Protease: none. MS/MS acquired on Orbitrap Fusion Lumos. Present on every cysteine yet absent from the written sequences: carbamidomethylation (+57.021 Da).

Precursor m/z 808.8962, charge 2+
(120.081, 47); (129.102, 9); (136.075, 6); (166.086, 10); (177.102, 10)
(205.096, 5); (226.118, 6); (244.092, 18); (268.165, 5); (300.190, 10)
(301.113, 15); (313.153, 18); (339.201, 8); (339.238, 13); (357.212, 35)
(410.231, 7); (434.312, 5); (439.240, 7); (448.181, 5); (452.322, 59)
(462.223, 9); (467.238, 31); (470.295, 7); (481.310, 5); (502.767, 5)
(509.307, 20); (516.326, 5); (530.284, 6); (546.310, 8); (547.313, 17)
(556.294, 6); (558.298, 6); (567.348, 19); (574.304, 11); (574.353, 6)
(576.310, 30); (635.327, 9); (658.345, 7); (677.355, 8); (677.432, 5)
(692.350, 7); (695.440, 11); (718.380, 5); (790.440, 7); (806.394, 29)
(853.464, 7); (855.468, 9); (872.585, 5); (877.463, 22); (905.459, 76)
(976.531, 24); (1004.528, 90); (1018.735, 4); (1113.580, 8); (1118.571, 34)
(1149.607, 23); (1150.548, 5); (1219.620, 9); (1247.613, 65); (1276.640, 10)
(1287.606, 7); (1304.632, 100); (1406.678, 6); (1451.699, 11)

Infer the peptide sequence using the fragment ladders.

Since the precursor at m/z 808.8962 has charge 2+, its neutral mass is 1615.778 Da.

y ladder, read from the C-terminal end, beginning with water plus a proton (19.018):
y1 166.086: +147.068 = F
y2 313.153: +147.067 = F
y 1150.548: +837.395 = residues left unassigned
Last y ion to whole peptide (MH+): 466.24 = residues left unassigned

b series | from N-terminus | start H+ (1.007):
b 467.238: +466.231 = residues left unassigned
b 635.327: +168.089 = perhaps A + P (order unknown)
b 692.350: +57.023 = G
b 806.394: +114.044 = N
b 905.459: +99.065 = V
b 1004.528: +99.069 = V
b 1118.571: +114.043 = N
b 1247.613: +129.042 = E
b 1304.632: +57.019 = G
b 1451.699: +147.067 = F
MH+ minus water minus the last b ion: 147.08 = F

Combined: <gap 466.231><gap 168.089>GNVVNEGFF. These steps give only the mass of each gap.

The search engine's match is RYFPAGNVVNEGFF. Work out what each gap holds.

- RYF: calculated 466.233, observed 466.231
- PA: calculated 168.090, observed 168.089
Whole peptide: calculated 1615.778 Da, measured 1615.778.

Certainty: 0.99
Interpreted peaks:
166.086	y1
313.153	y2
1150.548	y11
467.238	b3
635.327	b5
692.350	b6
806.394	b7
905.459	b8
1004.528	b9
502.767	b9++
1118.571	b10
1247.613	b11
1304.632	b12
1451.699	b13
1287.606	b12-NH3
439.240	a3
877.463	a8
976.531	a9
1219.620	a11
1276.640	a12
177.102	internal-GF-CO
205.096	internal-GF
226.118	internal-PAG
244.092	internal-NE
301.113	internal-NEG
448.181	internal-NEGF
120.081	imm. F
136.075	imm. Y